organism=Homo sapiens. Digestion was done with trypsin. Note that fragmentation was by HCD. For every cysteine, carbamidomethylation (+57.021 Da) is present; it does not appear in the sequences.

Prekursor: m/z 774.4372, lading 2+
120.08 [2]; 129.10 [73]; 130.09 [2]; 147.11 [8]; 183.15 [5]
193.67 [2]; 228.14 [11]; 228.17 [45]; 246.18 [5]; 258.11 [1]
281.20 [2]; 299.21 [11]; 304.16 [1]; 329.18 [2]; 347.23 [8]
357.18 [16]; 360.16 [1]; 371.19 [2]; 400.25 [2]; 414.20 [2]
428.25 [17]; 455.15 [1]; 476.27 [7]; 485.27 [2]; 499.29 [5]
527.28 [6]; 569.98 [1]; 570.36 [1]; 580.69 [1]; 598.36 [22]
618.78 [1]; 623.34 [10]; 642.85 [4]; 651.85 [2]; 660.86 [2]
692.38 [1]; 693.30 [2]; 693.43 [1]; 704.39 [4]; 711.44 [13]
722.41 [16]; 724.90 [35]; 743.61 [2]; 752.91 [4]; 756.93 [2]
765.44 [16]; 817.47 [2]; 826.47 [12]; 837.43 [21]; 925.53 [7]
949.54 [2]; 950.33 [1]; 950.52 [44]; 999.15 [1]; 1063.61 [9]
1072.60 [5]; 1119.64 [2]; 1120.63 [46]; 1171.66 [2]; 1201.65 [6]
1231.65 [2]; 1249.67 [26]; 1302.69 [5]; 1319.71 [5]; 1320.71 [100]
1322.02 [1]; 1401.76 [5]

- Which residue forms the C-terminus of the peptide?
  Residue: lysine (K).

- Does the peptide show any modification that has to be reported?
  Yes, namely deamidation on Q11.

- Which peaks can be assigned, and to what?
  147.11 = y1 +K, 246.18 = y2 +V, 347.23 = y3 +T, 476.27 = y4 +Q(deam), 623.34 = y5 +F, 722.41 = y6 +V, 837.43 = y7 +D, 950.52 = y8 +L, 1063.61 = y9 +I, 1120.63 = y10 +G, 1249.67 = y11 +E, 1320.71 = y12 +A, 660.86 = y12^2, 724.90 = y13^2 +K, 228.17 = b2 +VK, 299.21 = b3 +A, 428.25 = b4 +E, 485.27 = b5 +G, 598.36 = b6 +I, 711.44 = b7 +L, 826.47 = b8 +D, 925.53 = b9 +V, 1072.60 = b10 +F, 1201.65 = b11 +Q(deam), 1302.69 = b12 +T, 651.85 = b12^2, 1401.76 = b13 +V, 129.10 = y1-H2O, 130.09 = y1-NH3, 704.39 = y6-H2O, 281.20 = b3-H2O, 693.43 = b7-H2O, 642.85 = b12-H2O^2, 692.38 = b13-H2O^2, 400.25 = a4, 570.36 = a6, 765.44 = parent-H2O^2, 258.11 = internal AEG, 329.18 = internal KAE, 371.19 = internal AEGI, 120.08 = imm. F

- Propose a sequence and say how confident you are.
  VKAEGILDVFQ(deam)TVK, probability 99%

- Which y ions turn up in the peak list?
  y1, y2, y3, y4, y5, y6, y7, y8, y9, y10, y11, y12 and y13.

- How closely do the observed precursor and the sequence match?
  Taking 774.4376 as the calculated m/z, the error equals -0.5 ppm.

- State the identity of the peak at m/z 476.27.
  The ion at m/z 476.27 is y4, corresponding to the last 4 residues (QTVK), charge 1+.